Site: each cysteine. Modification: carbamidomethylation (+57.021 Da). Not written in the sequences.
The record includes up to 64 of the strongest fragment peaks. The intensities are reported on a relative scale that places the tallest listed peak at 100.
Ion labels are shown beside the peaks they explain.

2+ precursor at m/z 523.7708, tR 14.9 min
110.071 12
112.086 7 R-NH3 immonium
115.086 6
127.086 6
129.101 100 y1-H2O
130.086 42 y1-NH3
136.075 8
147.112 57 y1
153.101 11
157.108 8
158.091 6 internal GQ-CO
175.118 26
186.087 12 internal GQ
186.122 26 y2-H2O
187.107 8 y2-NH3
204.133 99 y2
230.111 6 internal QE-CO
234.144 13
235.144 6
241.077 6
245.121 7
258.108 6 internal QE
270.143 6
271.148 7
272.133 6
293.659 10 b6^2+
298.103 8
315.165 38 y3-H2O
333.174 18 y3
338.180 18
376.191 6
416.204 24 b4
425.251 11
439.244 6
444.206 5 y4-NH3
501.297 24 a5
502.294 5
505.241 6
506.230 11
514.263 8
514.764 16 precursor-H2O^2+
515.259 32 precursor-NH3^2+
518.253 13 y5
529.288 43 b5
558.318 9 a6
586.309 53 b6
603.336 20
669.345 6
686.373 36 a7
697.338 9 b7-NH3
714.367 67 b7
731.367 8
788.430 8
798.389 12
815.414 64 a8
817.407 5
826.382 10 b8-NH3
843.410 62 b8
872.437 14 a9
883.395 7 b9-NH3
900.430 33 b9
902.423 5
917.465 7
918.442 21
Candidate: RGAMLGQEGK
Chance of being right: 0.99
Mods: none
Chemical formula: C42H75N15O14S
Theoretical neutral mass: 1045.5339 Da
Precursor mass error: -6.5 ppm
Share of listed intensity explained: 76%
Bond coverage: 6 of 9
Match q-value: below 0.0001
Observed mass: 1045.527 Da

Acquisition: Protease for the digest: trypsin. The fragmentation method was HCD, and the measurements were made on Orbitrap Exploris 480.